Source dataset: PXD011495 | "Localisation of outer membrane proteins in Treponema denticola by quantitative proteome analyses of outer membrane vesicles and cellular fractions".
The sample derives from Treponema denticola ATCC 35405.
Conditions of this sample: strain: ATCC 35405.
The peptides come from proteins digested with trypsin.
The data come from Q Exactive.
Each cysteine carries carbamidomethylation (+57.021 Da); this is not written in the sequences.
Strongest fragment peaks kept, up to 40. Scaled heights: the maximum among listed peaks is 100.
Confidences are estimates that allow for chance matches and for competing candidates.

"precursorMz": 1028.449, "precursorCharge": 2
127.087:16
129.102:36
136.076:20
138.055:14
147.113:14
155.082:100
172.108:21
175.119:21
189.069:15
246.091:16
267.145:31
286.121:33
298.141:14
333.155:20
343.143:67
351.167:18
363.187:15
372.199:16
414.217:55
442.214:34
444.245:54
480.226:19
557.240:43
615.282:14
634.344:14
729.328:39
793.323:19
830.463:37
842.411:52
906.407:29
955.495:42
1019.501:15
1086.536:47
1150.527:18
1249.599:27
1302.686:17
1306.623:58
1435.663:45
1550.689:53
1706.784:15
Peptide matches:
1. PGMGVDEGYMIINNEM[Oxidation]NR (almost certain)
Elemental formula: C84H134N24O30S3
Calculated mass: 2054.8860 Da
Intensity explained: 72%
Cleavages seen: 10 of 17
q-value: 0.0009
From protein: methylaspartate ammonia-lyase (TDE_2235, Q73KI3)
Location: 387-404
Taxon: Treponema denticola
Stretches of unproven order: P1-G2, E7-Y9, N13-N17
Fragment matches:
- 155.082: b2
- 343.143: b4
- 1306.623: y11-CH4SO
- 414.217: a5
- 1550.689: y13-CH4SO
- 842.411: y7-CH4SO
- 1086.536: y9-CH4SO
- 1435.663: y12-CH4SO
- 557.240: b6
- 955.495: y8-CH4SO
- 729.328: y6-CH4SO
- 442.214: b5
- 286.121: b3
- 906.407: y7
- 1249.599: y10-CH4SO
- 175.119: y1
- 136.076: Imm-Y
- 793.323: y6
- 1150.527: y9
- 127.087: a2
- 372.199: y3-CH4SO
- 246.091: int(GMG)
- 1019.501: y8
- 1706.784: y15-CH4SO
- 615.282: y5-CH4SO